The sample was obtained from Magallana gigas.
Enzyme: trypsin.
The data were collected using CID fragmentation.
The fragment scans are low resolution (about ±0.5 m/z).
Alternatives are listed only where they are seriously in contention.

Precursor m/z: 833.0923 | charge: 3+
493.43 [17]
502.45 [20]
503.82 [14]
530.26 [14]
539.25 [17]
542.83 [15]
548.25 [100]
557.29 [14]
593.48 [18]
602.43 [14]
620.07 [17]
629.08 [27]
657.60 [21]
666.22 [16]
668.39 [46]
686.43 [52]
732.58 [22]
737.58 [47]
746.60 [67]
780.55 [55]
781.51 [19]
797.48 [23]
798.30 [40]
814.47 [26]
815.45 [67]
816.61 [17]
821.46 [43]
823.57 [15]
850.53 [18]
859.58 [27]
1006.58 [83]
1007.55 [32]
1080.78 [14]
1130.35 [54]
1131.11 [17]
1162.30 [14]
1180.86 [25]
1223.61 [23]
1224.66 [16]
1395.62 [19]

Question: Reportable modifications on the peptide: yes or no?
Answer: Yes, record carbamidomethylation on C14.

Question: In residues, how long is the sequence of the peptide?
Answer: Length: 23 residues.

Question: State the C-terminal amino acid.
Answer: R (arginine).

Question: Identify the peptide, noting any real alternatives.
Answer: HTVAELSQHVTAGC(+57.02)PEPQGPILR
Probability correct: 0.99
Also possible: nothing close

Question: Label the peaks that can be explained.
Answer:
| m/z | ion |
|---|---|
| 502.45 | b9++ |
| 503.82 | y9++ |
| 593.48 | b11-H2O++ |
| 602.43 | b11++ |
| 629.08 | b12-H2O++ |
| 657.60 | b13-H2O++ |
| 737.58 | b21+++ or b14-H2O++ |
| 746.60 | b14++ |
| 780.55 | y7 |
| 781.51 | y7 M+1 |
| 850.53 | b16-H2O++ |
| 859.58 | b16++ |
| 1006.58 | y9 |
| 1007.55 | y9 M+1 |
| 1080.78 | y20++ |
| 1130.35 | y21++ |
| 1162.30 | b22++ |
| 1180.86 | y22++ |
| 1223.61 | y11 |
| 1224.66 | y11 M+1 |
| 1395.62 | y13 |

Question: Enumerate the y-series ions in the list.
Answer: y7, y9, y11, y13, y20, y21 and y22.